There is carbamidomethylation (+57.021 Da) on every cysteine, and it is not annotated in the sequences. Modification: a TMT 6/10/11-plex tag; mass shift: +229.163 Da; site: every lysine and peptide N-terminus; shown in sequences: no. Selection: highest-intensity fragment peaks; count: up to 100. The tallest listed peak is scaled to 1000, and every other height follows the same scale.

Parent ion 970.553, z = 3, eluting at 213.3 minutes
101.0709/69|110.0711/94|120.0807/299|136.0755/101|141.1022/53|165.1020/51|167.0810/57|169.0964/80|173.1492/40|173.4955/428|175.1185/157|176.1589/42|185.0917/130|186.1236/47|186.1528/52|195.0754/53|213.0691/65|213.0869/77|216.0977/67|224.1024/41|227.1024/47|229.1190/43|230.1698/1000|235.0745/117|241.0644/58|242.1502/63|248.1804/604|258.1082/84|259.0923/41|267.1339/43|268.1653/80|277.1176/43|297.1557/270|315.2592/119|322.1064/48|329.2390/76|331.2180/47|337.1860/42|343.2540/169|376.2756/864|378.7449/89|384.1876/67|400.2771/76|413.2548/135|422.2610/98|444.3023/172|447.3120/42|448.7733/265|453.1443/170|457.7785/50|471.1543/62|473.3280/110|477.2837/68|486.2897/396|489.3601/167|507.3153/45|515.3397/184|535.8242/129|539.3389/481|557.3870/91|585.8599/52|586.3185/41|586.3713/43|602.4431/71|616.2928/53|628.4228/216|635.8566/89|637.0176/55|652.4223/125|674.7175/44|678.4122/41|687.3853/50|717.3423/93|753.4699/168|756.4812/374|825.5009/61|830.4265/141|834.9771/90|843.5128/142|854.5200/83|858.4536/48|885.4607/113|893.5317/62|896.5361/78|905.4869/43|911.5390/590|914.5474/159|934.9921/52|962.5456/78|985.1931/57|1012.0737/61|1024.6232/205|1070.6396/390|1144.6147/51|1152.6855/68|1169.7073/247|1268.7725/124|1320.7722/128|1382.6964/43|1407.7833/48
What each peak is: Imm-Q = 101.0709, Imm-Y = 136.0755, int SAG = 216.0977, whole tag = 230.1698, int PAQ = 297.1557, a1 = 315.2592, int SM(+15.99)S = 322.1064, b1 = 343.2540, y1 = 376.2756, int SPAQ = 384.1876, b2 = 444.3023, b3 = 515.3397, y2 = 539.3389, b4 = 628.4228, y3 = 652.4223, y4 = 753.4699, b5 = 756.4812, b6-H2O = 825.5009, b6 = 843.5128, y5 = 854.5200, y6-H2O = 893.5317, b7-H2O = 896.5361, y6 = 911.5390, b7 = 914.5474, y7 = 1024.6232, b9 = 1070.6396, y8 = 1152.6855, b10 = 1169.7073, b11 = 1268.7725, y10 = 1320.7722
Candidate: ITALQSAGVVVSM(+15.99)SPAQLGTTIYK
ID confidence: confident, 99%
Also possible: none
Modifications: oxidation on M13; Calculated mass: 2908.6349 Da; Backbone bonds with an ion: 19 of 23; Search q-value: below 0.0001; Source protein: Succinate--CoA ligase [ADP/GDP-forming] subunit alpha, mitochondrial (SUCLG1, O19069); Organism: Sus scrofa; Stretches of unproven order: G8-V9, S12-S14, P15-A16

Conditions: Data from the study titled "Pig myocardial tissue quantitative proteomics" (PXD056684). The sample material stems from Sus scrofa domesticus. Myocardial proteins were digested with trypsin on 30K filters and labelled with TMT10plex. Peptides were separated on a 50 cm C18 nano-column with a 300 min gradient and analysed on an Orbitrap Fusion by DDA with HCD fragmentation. Conditions of this sample: strain: Large White; material: myocardial tissue. The proteins were cleaved with trypsin. Instrument = Orbitrap Fusion; fragmentation = HCD.